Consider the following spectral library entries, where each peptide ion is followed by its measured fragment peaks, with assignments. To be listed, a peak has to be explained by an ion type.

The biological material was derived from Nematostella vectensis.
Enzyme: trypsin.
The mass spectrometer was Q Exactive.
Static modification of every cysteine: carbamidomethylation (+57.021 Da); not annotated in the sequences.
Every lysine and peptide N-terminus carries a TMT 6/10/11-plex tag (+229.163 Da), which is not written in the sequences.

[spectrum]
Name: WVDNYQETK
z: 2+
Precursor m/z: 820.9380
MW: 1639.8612
m/z (Th)  RelativeIntensity [%]  assignment
101.071  2  imm. Q
136.075  6  imm. Y
230.169  100  tag ion
376.274  22  y1
388.254  13  a1
416.248  33  b1
477.322  17  y2
487.322  3  a2
515.315  12  b2
606.364  10  y3
630.343  36  b3
734.423  8  y4
744.385  10  b4
879.453  6  a5
897.486  7  y5
907.448  7  b5
1007.508  3  a6
1011.527  18  y6
1035.504  6  b6
1126.553  13  y7
1136.547  3  a7
1164.547  7  b7
1225.623  12  y8
1265.592  3  b8
Conf.: almost certain

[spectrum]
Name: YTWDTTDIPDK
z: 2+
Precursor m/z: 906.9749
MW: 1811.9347
m/z (Th)  RelativeIntensity [%]  assignment
136.075  11  imm. Y
230.169  100  tag ion
365.237  9  a1
376.274  60  y1
393.232  18  b1
450.254  4  y6-H2O^2+
494.277  13  b2
588.353  43  y3
680.359  4  b3
701.437  18  y4
795.384  22  b4
1018.559  9  y7
1094.493  8  b7-H2O
1112.505  40  b7
1225.583  8  b8
1319.651  4  y9
1420.694  4  y10
1437.657  10  b10
Conf.: almost certain

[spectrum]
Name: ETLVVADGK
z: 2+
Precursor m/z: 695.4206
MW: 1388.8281
m/z (Th)  RelativeIntensity [%]  assignment
102.055  2  imm. E
230.169  100  tag ion
376.274  13  y1
432.267  2  a2
433.295  64  y2
460.258  17  b2
545.347  8  a3
548.322  10  y3
555.332  4  b3-H2O
573.342  29  b3
619.358  21  y4
644.416  4  a4
672.410  34  b4
686.414  9  precursor-H2O^2+
718.426  27  y5
771.478  21  b5
817.494  13  y6
842.516  8  b6
930.576  5  y7
957.541  25  b7
1031.626  12  y8
Conf.: almost certain

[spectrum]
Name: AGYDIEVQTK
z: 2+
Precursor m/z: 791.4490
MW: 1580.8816
m/z (Th)  RelativeIntensity [%]  assignment
136.075  2  imm. Y
230.169  100  tag ion
273.211  19  a1
301.206  26  b1
330.232  3  a2
336.117  3  internal-GYD
358.227  17  b2
376.274  34  y1
459.310  2  y2-H2O
477.321  31  y2
493.295  12  a3
521.289  13  b3
587.368  3  y3-H2O
588.352  6  y3-NH3
605.379  29  y3
636.315  83  b4
704.447  23  y4
721.404  3  a5
749.399  16  b5
815.476  3  y5-H2O
833.488  16  y5
850.445  7  a6
878.440  46  b6
946.572  26  y6
949.514  4  a7
977.509  22  b7
1061.598  8  y7
1077.571  3  a8
1105.567  15  b8
1206.613  4  b9
1281.682  10  y9
Conf.: almost certain